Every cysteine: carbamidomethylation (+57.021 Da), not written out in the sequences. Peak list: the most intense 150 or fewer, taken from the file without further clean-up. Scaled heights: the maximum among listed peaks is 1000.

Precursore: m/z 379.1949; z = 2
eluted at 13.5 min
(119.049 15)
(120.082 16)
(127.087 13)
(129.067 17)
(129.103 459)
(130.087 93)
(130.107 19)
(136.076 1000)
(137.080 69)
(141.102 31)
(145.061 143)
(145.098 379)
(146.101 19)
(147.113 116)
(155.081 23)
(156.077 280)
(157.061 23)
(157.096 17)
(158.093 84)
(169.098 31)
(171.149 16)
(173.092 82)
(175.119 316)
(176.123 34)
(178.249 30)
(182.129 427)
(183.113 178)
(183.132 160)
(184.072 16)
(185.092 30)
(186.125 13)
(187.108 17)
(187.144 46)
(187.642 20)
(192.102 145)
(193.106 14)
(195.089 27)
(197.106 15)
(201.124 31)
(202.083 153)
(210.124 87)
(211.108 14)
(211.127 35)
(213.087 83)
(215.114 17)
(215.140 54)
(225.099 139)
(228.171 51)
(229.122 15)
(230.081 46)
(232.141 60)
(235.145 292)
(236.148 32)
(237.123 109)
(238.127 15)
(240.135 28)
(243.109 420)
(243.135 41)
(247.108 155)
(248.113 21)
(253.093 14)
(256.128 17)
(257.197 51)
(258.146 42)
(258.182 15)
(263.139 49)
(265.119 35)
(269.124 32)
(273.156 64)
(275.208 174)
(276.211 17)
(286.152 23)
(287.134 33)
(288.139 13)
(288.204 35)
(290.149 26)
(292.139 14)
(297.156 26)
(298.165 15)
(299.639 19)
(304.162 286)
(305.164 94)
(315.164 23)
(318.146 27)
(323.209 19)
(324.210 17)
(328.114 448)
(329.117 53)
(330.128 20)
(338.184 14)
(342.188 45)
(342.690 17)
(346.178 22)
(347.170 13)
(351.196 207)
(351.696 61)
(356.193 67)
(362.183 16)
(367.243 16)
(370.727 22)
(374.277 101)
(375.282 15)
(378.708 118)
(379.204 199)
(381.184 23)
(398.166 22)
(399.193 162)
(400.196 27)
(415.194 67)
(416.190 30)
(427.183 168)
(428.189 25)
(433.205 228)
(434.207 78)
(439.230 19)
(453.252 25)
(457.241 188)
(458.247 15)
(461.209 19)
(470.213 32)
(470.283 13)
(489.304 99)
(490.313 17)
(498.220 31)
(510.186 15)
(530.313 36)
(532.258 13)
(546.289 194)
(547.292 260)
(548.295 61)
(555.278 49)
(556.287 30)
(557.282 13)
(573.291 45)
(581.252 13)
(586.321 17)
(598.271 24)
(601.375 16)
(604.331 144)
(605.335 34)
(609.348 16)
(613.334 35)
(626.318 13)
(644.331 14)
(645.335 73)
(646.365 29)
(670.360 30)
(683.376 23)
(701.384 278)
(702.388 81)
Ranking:
1) SGGVTISH | 90%
Formula: C31H52N10O12; Precursor mass error: -1.8 ppm; Share of listed intensity explained: 13%; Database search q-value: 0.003; Observed mass: 756.375 Da
Peak identities: 156.077 [y1], 243.109 [y2], 356.193 [y3], 457.241 [y4], 229.122 [y4++], 613.334 [y6], 670.360 [y7], 145.061 [b2], 202.083 [b3], 225.099 [y2-H2O], 338.184 [y3-H2O], 439.230 [y4-H2O], 298.165 [y6-H2O++], 184.072 [b3-H2O], 458.247 [y4 isotope]

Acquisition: The specimen is from Moorella thermoacetica ATCC 39073. Recorded for this sample: strain: ATCC 39073. Digestion: trypsin. Peptides were fragmented with HCD and the spectra were recorded on Orbitrap Fusion Lumos.